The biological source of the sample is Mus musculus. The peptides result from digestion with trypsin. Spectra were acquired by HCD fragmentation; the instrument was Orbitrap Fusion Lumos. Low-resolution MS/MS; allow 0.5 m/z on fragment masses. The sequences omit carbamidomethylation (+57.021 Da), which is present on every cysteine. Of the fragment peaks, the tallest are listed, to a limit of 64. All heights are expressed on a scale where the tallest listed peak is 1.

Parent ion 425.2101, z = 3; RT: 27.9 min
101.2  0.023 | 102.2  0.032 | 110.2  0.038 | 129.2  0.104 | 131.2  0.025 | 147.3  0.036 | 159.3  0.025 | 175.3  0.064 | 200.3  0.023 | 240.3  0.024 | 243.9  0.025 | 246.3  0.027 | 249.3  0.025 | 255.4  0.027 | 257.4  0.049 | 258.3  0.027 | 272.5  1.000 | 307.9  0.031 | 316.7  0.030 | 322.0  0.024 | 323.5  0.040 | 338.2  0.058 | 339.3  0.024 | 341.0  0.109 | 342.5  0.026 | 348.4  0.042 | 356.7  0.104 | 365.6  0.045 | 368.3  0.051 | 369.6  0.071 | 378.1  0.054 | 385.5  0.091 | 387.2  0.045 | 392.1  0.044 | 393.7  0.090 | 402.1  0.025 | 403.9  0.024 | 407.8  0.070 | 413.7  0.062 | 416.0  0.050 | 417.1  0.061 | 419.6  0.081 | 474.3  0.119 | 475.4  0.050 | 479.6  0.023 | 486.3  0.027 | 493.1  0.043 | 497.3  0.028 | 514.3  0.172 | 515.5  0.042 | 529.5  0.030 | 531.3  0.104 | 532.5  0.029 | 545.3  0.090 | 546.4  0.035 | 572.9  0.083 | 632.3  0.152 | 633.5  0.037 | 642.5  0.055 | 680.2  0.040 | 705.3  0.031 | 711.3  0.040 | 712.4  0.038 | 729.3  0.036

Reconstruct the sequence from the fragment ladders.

With m/z 425.2101 and charge 3+, the precursor has a neutral mass of 1272.608 Da.

y series, reading in from the C-terminus, initial value water plus a proton (19.018):
y1 175.3: +156.3 = R
y2 272.5: +97.2 = P
y4 474.3: +201.8 = a gap that may be A + M, or D + S, or T + T (this step gives no order)
y5 545.3: +71.0 = A
y6 632.3: +87.0 = S
MH+ minus the last y ion: 641.3 = a stretch of undetermined residues

Here is the b series, read from the N-terminus and starting from a proton (1.007):
b2 200.3: +199.3 = a gap that may be A + K/Q (this step gives no order)
b3 257.4: +57.1 = G
b4 385.5: +128.1 = K/Q
b5 514.3: +128.8 = E
b6 642.5: +128.2 = K/Q

From these steps alone: (199.3 Da)G(K/Q)E(K/Q)SA(201.8 Da)PR.

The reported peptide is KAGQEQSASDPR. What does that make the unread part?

KA weighs 199.132, for the gap of 199.3.
SD weighs 202.059, for the gap of 201.8.
Peptide mass: 1272.606 Da (calculated).

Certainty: confident
Fragment annotation: 175.3 y1 +R, 272.5 y2 +P, 474.3 y4 +SD, 545.3 y5 +A, 632.3 y6 +S, 200.3 b2 +KA, 257.4 b3 +G, 129.2 b3(2+), 385.5 b4 +Q, 514.3 b5 +E, 642.5 b6 +Q, 356.7 b7-18(2+) or b7-17(2+), 419.6 prec-18(3+), 475.4 y4 M+1, 515.5 b5 M+1, 546.4 y5 M+1, 633.5 y6 M+1